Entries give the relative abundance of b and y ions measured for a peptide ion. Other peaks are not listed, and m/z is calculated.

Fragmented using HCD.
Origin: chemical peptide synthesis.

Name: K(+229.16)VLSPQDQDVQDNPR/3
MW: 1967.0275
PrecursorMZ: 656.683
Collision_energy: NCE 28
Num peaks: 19
175.119 8 y1
272.172 28 y2
329.228 8 b4++
386.215 20 y3
457.334 36 b2
501.242 12 y4
570.418 48 b3
607.773 4 y10++
620.840 12 b9++
629.300 28 y5
656.300 96 y11++
657.450 100 b4
699.816 8 y12++
728.369 20 y6
843.396 24 y7
882.561 8 b6
971.454 16 y8
1086.481 24 y9
1214.540 4 y10

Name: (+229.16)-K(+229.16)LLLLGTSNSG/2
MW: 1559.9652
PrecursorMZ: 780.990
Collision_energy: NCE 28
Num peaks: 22
163.071 4 y2
277.114 11 y3
364.146 8 y4
465.194 4 y5
520.386 71 b5++
522.215 14 y6
548.897 31 b6++
587.428 14 b1
599.420 65 b7++
635.299 13 y7
642.936 57 b8++
699.958 98 b9++
743.474 100 b10++
748.384 7 y8
813.596 24 b3
861.468 1 y9
926.680 29 b4
974.552 2 y10
1039.764 29 b5
1096.786 13 b6
1197.833 10 b7
1284.865 4 b8

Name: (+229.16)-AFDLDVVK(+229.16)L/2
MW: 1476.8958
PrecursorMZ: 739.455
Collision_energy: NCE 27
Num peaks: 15
301.207 28 b1
448.276 15 b2
489.360 26 y2
563.303 86 b3
588.428 16 y3
673.908 100 b8++
676.387 15 b4
687.497 67 y4
791.414 62 b5
802.524 15 y5
890.482 12 b6
915.608 60 y6
989.551 14 b7
1030.635 14 y7
1177.703 16 y8

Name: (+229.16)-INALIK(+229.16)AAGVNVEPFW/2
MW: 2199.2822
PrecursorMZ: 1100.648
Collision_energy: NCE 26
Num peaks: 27
205.097 1 y1
343.254 3 b1
352.166 5 y2
449.218 30 y3
457.297 1 b2
528.334 2 b3
578.261 5 y4
627.421 3 b8++
641.418 3 b4
655.932 1 b9++
705.466 7 b10++
754.502 4 b5
762.487 10 b11++
791.372 3 y6
812.022 21 b12++
876.543 100 b13++
925.069 6 b14++
947.462 1 y8
998.603 27 b15++
1089.536 1 y10
1111.760 3 b6
1182.797 2 b7
1253.835 3 b8
1310.856 1 b9
1409.924 3 b10
1623.036 2 b12
1752.078 3 b13

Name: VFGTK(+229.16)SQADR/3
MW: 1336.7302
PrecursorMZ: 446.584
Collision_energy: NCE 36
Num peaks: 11
175.119 36 y1
247.144 5 b2
290.146 2 y2
304.166 1 b3
361.183 7 y3
467.269 12 y6++
489.242 3 y4
517.793 11 y7++
546.304 100 y8++
576.274 15 y5
619.838 48 y9++